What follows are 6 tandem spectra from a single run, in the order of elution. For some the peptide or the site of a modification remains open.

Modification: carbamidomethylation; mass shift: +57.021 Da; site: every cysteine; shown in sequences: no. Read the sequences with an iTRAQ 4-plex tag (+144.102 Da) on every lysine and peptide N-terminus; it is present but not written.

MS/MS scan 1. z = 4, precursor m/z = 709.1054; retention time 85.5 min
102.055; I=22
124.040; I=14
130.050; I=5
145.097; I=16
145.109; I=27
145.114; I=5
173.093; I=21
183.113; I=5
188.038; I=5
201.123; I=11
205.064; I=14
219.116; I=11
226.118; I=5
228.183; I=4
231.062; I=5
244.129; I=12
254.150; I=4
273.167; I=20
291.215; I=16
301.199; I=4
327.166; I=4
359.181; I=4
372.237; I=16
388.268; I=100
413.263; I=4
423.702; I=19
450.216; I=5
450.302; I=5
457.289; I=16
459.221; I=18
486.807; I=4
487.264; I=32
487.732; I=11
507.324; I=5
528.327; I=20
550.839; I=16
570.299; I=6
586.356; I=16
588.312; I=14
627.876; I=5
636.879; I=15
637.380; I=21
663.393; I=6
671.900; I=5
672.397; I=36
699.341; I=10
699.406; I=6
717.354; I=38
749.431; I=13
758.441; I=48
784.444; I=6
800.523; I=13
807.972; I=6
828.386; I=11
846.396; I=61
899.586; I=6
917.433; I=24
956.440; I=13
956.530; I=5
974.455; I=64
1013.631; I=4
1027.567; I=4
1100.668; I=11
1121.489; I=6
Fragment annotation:
291.22	y1
388.27	y2
273.17	b1
372.24	b2
487.26	b3
588.31	b4
717.35	b5
846.40	b6
917.43	b7
974.46	b8
1121.49	b9
457.29	y3-98
528.33	y4-98
800.52	y5-98
899.59	y6-98
450.30	y6-98^2
1013.63	y7-98
507.32	y7-98^2
1100.67	y8-98
550.84	y8-98^2
586.36	y9-98^2
636.88	y10-98^2
672.40	y11-98^2
758.44	y13-98^2
807.97	y14-98^2
570.30	b4-18
699.34	b5-18
828.39	b6-18
956.44	b8-18
145.10	int(TA-28)
173.09	int(TA)
183.11	int(VT-18)
201.12	int(VT)
205.06	int(GM[Oxidation])
226.12	int(TAA-18)
244.13	int(TAA)
102.06	immonium E
145.11	tag ion
637.38	y10-98^2 isotope
Sequence: QVDTEEAGM[Oxidation]VTAATASNVKAS[Phospho]PK
Match probability: 0.99
Runners-up: -
Chemical formula: C107[13C]9H198N30[15N]3O44PS
Explained intensity: 82%
Precursor neutral mass: 2832.392 Da

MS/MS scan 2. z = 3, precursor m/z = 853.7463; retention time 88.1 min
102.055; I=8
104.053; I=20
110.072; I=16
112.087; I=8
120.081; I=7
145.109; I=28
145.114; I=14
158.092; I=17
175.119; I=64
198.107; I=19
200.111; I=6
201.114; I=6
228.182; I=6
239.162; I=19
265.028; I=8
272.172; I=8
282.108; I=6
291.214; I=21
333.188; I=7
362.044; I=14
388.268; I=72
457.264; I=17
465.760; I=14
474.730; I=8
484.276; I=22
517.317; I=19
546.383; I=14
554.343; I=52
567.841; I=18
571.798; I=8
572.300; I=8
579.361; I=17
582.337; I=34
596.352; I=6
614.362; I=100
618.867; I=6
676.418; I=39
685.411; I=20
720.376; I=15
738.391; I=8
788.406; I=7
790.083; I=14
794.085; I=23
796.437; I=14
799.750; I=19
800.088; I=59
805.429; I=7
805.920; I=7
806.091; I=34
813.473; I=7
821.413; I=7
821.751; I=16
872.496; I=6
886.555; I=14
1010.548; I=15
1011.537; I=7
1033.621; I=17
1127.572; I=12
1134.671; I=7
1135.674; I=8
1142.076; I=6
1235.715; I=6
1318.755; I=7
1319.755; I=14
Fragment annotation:
175.12	y1
333.19	y3
517.32	y5
614.36	y6
886.56	y7
1033.62	y8
1134.67	y9
567.84	y9^2
1235.72	y10
158.09	y1-17
596.35	y6-18
457.26	b3-98
474.73	b8-98^2
102.06	immonium E
104.05	immonium M
112.09	immonium R-17
120.08	immonium F
145.11	tag ion
1135.67	y9 isotope
Sequence: RSS[Phospho]SSSTEM[Oxidation]MTTFKPALSAR
Match probability: 0.25
Runners-up: RS[Phospho]SSSSTEM[Oxidation]MTTFKPALSAR, 0.20; RS[Phospho]SSSSTEMM[Oxidation]TTFKPALSAR, 0.15; RSSS[Phospho]SSTEM[Oxidation]MTTFKPALSAR, 0.15; other, 0.25
Positional isomers that this scan does not fully resolve.
Precursor neutral mass: 2558.217 Da

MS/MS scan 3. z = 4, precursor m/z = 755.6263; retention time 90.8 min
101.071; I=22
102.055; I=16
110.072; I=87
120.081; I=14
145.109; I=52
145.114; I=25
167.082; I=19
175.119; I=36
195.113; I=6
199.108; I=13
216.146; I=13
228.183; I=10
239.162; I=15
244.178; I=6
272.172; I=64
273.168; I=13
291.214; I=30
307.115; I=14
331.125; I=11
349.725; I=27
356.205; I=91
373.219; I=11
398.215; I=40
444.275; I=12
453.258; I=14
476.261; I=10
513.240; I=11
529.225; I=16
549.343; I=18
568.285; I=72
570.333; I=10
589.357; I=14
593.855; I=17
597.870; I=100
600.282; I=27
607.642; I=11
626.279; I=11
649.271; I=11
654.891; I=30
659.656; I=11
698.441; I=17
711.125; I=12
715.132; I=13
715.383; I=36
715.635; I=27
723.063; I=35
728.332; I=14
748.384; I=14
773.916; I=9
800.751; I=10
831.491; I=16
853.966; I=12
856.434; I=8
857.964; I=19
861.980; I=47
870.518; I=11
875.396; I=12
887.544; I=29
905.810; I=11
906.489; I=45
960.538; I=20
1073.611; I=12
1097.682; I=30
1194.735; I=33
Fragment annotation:
291.21	y1
887.54	y6
444.28	y6^2
1097.68	y8
549.34	y8^2
1194.74	y9
597.87	y9^2
654.89	y10^2
861.98	y14^2
244.18	b1
373.22	b2
649.27	b9^2
870.52	y6-17
589.36	y9-17^2
600.28	b9-98^2
331.13	int(SEN)
529.23	int(PTSEN)
626.28	int(PTSENP)
101.07	immonium Q
102.06	immonium E
145.11	tag ion
Sequence: VEM[Oxidation]PRQNS[Phospho]DPTSENPPLPTRIEK
Match probability: 0.90
Runners-up: -
Chemical formula: C119[13C]6H208N35[15N]2O45PS
Explained intensity: 35%
Precursor neutral mass: 3018.476 Da

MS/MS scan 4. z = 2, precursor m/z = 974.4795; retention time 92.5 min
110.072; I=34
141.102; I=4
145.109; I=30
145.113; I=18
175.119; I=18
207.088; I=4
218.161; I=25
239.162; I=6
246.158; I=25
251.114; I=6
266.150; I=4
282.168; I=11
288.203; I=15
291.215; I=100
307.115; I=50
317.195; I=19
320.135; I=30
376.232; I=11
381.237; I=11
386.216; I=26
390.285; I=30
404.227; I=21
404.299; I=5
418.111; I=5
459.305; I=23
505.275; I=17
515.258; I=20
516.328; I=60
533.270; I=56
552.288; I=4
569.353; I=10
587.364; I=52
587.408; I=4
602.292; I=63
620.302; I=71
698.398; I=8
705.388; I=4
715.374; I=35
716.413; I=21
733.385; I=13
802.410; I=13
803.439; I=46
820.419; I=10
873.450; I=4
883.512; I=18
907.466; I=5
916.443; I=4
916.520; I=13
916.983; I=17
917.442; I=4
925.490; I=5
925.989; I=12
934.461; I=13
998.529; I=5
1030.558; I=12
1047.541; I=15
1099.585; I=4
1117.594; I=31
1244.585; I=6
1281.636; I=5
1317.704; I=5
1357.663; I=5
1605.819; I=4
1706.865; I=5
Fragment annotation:
291.22	y1
390.29	y2
246.16	b1
317.20	b2
404.23	b3
533.27	b4
620.30	b5
733.39	b6
820.42	b7
934.46	b8
1047.54	b9
459.31	y3-98
516.33	y4-98
587.36	y5-98
716.41	y6-98
803.44	y7-98
916.52	y8-98
1117.59	y10-98
386.22	b3-18
515.26	b4-18
602.29	b5-18
715.37	b6-18
802.41	b7-18
916.44	b8-18
917.44	b8-17
218.16	a1
376.23	a3
505.28	a4
705.39	a6
925.49	p-98^2
145.11	tag ion
Sequence: TASESISNLSEAGS[Phospho]VK
Match probability: 0.99
Runners-up: -
Chemical formula: C72[13C]6H135N20[15N]2O33P
Explained intensity: 71%
Precursor neutral mass: 1946.944 Da

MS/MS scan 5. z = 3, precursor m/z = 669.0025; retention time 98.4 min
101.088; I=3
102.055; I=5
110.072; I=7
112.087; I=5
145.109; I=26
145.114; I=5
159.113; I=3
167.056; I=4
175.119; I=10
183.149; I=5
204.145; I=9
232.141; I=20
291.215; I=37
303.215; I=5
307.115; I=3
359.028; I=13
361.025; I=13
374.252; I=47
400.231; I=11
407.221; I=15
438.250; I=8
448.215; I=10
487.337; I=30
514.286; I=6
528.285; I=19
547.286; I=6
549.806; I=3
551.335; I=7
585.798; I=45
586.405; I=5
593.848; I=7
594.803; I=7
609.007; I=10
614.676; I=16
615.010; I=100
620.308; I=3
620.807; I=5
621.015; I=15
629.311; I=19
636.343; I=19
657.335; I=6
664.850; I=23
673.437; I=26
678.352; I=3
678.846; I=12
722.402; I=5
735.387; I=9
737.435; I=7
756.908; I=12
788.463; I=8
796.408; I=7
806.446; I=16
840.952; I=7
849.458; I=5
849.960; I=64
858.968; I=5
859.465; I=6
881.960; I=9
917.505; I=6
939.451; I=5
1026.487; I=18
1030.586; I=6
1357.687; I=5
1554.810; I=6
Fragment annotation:
291.22	y1
438.25	y2
551.34	y3
737.44	y5
232.14	b1
374.25	y2-64
487.34	y3-64
586.41	y4-64
673.44	y5-64
788.46	y6-64
917.51	y7-64
1030.59	y8-64
400.23	b3-98
528.29	b4-98
657.34	b5-98
407.22	b6-98^2
585.80	b9-98^2
629.31	b10-98^2
678.85	b11-98^2
735.39	b12-98^2
204.15	a1
303.22	a2
636.34	p-98^3
102.06	immonium E
112.09	immonium R-17
145.11	tag ion
Sequence: SVS[Phospho]QERLEDSVLM[Oxidation]K
Match probability: 0.95
Runners-up: -
Chemical formula: C75[13C]6H142N21[15N]2O31PS
Explained intensity: 48%
Precursor neutral mass: 2003.986 Da

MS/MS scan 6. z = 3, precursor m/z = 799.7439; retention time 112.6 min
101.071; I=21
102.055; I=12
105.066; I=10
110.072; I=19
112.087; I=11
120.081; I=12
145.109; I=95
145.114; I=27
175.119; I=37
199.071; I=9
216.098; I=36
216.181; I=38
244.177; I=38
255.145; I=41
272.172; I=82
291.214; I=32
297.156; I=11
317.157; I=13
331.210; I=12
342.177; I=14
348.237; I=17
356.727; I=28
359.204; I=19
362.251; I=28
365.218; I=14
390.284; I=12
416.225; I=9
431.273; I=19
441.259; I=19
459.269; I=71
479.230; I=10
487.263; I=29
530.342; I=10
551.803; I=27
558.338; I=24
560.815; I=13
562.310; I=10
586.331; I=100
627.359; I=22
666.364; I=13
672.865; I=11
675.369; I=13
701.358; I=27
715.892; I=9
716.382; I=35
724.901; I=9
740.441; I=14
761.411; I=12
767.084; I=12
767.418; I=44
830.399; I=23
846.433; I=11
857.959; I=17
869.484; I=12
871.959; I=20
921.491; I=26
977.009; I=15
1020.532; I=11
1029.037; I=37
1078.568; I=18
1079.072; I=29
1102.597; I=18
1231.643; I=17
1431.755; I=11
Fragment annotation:
175.12	y1
272.17	y2
359.20	y3
487.26	y4
586.33	y5
715.89	y11^2
244.18	b1
331.21	b2
459.27	b3
558.34	b4
255.15	y2-17
342.18	y3-17
441.26	b3-18
627.36	b5-98
740.44	b6-98
869.48	b7-98
216.18	a1
431.27	a3
530.34	a4
767.08	p-98^3
216.10	int(SQ)
101.07	immonium Q
102.06	immonium E
112.09	immonium R-17
145.11	tag ion
Sequence: VSQVS[Phospho]LESLEKENVQSPR
Match probability: 0.99
Runners-up: -
Chemical formula: C93[13C]6H170N27[15N]2O37P
Explained intensity: 53%
Precursor neutral mass: 2396.210 Da

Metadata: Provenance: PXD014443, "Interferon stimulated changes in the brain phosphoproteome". Species sampled: Mus musculus. Recorded for this sample: material: primary astrocytes; extract: singly phosphorylated peptides; fraction: 2. The proteins were cleaved with trypsin. Instrument = Q Exactive.